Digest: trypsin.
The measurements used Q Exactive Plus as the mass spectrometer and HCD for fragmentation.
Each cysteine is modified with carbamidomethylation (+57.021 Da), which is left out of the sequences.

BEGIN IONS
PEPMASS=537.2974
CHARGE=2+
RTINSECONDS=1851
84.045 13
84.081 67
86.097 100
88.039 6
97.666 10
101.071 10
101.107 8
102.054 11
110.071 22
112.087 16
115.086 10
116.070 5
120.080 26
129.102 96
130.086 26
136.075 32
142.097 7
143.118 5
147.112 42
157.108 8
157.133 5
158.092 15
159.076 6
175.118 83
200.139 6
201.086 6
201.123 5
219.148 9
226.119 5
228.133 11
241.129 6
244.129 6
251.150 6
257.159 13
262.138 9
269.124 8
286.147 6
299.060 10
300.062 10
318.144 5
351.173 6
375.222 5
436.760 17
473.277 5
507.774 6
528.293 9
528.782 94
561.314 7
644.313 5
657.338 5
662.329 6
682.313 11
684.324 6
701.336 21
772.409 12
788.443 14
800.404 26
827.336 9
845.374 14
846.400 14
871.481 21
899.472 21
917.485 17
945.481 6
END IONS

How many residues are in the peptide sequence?
Peptide length = 9 residues.

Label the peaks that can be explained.
528.782 (p-NH3²⁺), 175.118 (y1), 800.404 (b7), 899.472 (b8), 701.336 (b6), 871.481 (a8), 917.485 (y8), 112.087 (imm(R-NH3)), 158.092 (y1-NH3), 788.443 (y7), 84.045 (imm(E-H2O)), 257.159 (y2-NH3), 772.409 (a7), 102.054 (imm(E)), 101.071 (imm(Q)), 528.293 (p-H2O²⁺), 269.124 (b2-NH3), 157.108 (y1-H2O), 561.314 (y5), 351.173 (b6²⁺), 286.147 (b2), 644.313 (b5)

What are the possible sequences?
REQVMGVVR, secure

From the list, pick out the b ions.
b2, b5, b6, b7 and b8.

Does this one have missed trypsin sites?
Total missed: 1 (after R1).

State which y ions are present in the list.
y1, y5, y7 and y8.